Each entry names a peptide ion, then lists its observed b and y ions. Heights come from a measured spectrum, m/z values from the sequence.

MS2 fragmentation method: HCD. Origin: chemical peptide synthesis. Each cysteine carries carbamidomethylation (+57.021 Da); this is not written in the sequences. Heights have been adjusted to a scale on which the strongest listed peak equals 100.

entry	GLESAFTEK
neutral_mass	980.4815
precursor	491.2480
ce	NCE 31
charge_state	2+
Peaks
[147.11, 42.5] [y1]
[171.11, 100.0] [b2]
[262.64, 0.9] [y4^2]
[276.16, 23.5] [y2]
[300.16, 6.4] [b3]
[377.20, 53.5] [y3]
[458.22, 6.9] [b5]
[524.27, 21.5] [y4]
[595.31, 26.4] [y5]
[682.34, 65.8] [y6]
[811.38, 84.9] [y7]
[835.38, 0.4] [b8]
[924.47, 0.6] [y8]
END

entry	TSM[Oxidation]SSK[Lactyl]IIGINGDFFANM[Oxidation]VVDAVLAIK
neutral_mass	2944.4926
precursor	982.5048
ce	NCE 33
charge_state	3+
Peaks
[147.11, 92.3] [y1]
[189.09, 100.0] [b2]
[260.20, 42.5] [y2]
[331.23, 53.6] [y3]
[444.32, 31.9] [y4]
[828.52, 32.6] [y8]
[1277.64, 36.0] [b12]
[1305.70, 52.4] [y24^2]
END

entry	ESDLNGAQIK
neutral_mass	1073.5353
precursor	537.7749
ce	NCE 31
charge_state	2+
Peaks
[147.11, 59.1] [y1]
[217.08, 23.6] [b2]
[260.20, 25.1] [y2]
[332.11, 17.1] [b3]
[388.26, 4.2] [y3]
[429.74, 0.9] [y8^2]
[445.19, 1.4] [b4]
[459.29, 5.5] [y4]
[516.31, 100.0] [y5]
[559.24, 1.8] [b5]
[630.36, 70.5] [y6]
[743.44, 14.3] [y7]
[858.47, 24.8] [y8]
[945.50, 10.1] [y9]
END

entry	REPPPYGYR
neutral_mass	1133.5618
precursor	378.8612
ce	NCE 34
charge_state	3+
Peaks
[143.58, 0.4] [b2^2]
[175.12, 29.5] [y1]
[192.11, 2.1] [b3^2]
[240.63, 2.4] [b4^2]
[286.15, 74.0] [b2]
[338.18, 2.6] [y2]
[383.20, 100.0] [b3]
[395.20, 25.6] [y3]
[480.26, 2.0] [b4]
[558.27, 29.3] [y4]
[655.32, 34.3] [y5]
[752.37, 1.4] [y6]
END

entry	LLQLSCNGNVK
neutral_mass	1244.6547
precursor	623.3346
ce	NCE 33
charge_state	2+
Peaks
[147.11, 31.3] [y1]
[227.18, 33.8] [b2]
[246.18, 7.6] [y2]
[360.22, 2.4] [y3]
[510.25, 28.7] [y9^2]
[566.79, 19.0] [y10^2]
[886.45, 14.9] [b8]
[1000.49, 41.6] [b9]
[1019.49, 100.0] [y9]
[1099.56, 10.2] [b10]
[1132.58, 19.5] [y10]
END

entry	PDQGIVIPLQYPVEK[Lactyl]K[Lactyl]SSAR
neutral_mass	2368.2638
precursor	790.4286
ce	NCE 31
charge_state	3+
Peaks
[175.12, 21.4] [y1]
[213.09, 4.7] [b2]
[246.16, 5.8] [y2]
[310.67, 0.5] [y5^2]
[333.19, 18.3] [y3]
[341.15, 18.6] [b3]
[398.17, 10.4] [b4]
[410.73, 8.0] [y6^2]
[420.22, 21.4] [y4]
[475.25, 4.0] [y7^2]
[511.25, 24.5] [b5]
[573.31, 55.0] [y9^2]
[610.32, 54.5] [b6]
[620.34, 21.2] [y5]
[654.84, 17.8] [y10^2]
[723.40, 56.4] [b7]
[820.45, 12.7] [y6]
[820.46, 12.7] [b8]
[823.94, 4.0] [y13^2]
[880.48, 2.6] [y14^2]
[933.54, 12.6] [b9]
[949.49, 35.3] [y7]
[1048.56, 19.8] [y8]
[1061.60, 10.3] [b10]
[1136.61, 0.6] [y19^2]
[1145.62, 100.0] [y9]
[1224.66, 8.4] [b11]
[1308.68, 25.6] [y10]
[1420.78, 0.4] [b13]
[1436.74, 5.1] [y11]
[1549.82, 0.3] [y12]
[1549.83, 0.3] [b14]
END

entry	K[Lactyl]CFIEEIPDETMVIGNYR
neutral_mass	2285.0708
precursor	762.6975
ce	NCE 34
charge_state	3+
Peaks
[175.12, 64.2] [y1]
[338.18, 8.2] [y2]
[452.23, 15.2] [y3]
[509.25, 75.0] [y4]
[622.33, 100.0] [y5]
[721.40, 75.2] [y6]
[852.44, 52.9] [y7]
[953.49, 33.0] [y8]
[1082.53, 27.8] [y9]
[1197.56, 25.4] [y10]
[1294.61, 52.7] [y11]
END

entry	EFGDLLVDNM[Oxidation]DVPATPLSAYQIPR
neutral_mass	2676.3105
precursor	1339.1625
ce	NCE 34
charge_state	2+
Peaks
[175.12, 29.9] [y1]
[272.17, 32.1] [y2]
[385.26, 7.0] [y3]
[513.31, 7.7] [y4]
[562.25, 9.7] [b5]
[675.33, 6.8] [b6]
[676.38, 7.5] [y5]
[834.45, 9.1] [y7]
[1044.58, 45.1] [y9]
[1145.63, 9.2] [y10]
[1216.67, 8.3] [y11]
[1313.72, 100.0] [y12]
[1412.79, 16.3] [y13]
END

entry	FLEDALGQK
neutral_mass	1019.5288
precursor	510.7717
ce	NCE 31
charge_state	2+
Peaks
[147.11, 49.1] [y1]
[261.16, 39.3] [b2]
[275.17, 10.6] [y2]
[332.19, 39.1] [y3]
[390.20, 2.7] [b3]
[445.28, 8.9] [y4]
[516.31, 20.6] [y5]
[631.34, 38.1] [y6]
[746.37, 1.0] [b7]
[760.38, 100.0] [y7]
[873.47, 18.2] [y8]
END

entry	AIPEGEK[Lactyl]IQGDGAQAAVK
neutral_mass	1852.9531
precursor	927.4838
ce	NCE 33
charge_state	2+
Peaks
[147.11, 31.5] [y1]
[185.13, 7.8] [b2]
[246.18, 25.0] [y2]
[282.18, 5.0] [b3]
[317.22, 25.2] [y3]
[388.26, 28.9] [y4]
[516.31, 12.5] [y5]
[587.35, 5.4] [y6]
[597.29, 4.6] [b6]
[644.37, 47.7] [y7]
[759.40, 15.9] [y8]
[797.40, 6.9] [b7]
[816.42, 81.0] [y9]
[835.42, 100.0] [y16^2]
[854.43, 28.1] [b17^2]
[910.49, 5.8] [b8]
[944.48, 85.1] [y10]
[1057.56, 70.9] [y11]
[1257.68, 37.5] [y12]
[1386.72, 8.9] [y13]
[1443.74, 37.2] [y14]
[1572.79, 11.1] [y15]
[1669.84, 12.9] [y16]
END

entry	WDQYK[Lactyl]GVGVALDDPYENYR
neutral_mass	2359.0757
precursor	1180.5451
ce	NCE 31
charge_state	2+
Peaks
[175.12, 59.1] [y1]
[302.11, 28.2] [b2]
[338.18, 7.2] [y2]
[430.17, 50.8] [b3]
[452.23, 55.7] [y3]
[553.27, 6.2] [b9^2]
[581.27, 22.0] [y4]
[593.24, 27.3] [b4]
[628.28, 2.0] [y10^2]
[706.33, 22.3] [y12^2]
[760.36, 10.8] [b13^2]
[793.35, 31.6] [b5]
[841.38, 93.0] [y6]
[884.43, 13.4] [y15^2]
[949.44, 26.0] [b7]
[956.41, 28.9] [y7]
[1006.46, 10.7] [b8]
[1071.44, 7.8] [y8]
[1087.51, 2.3] [y18^2]
[1105.53, 35.1] [b9]
[1184.52, 38.2] [y9]
[1255.56, 100.0] [y10]
[1289.65, 11.9] [b11]
[1354.63, 23.9] [y11]
[1411.65, 75.6] [y12]
[1567.74, 40.2] [y14]
[1767.85, 52.6] [y15]
END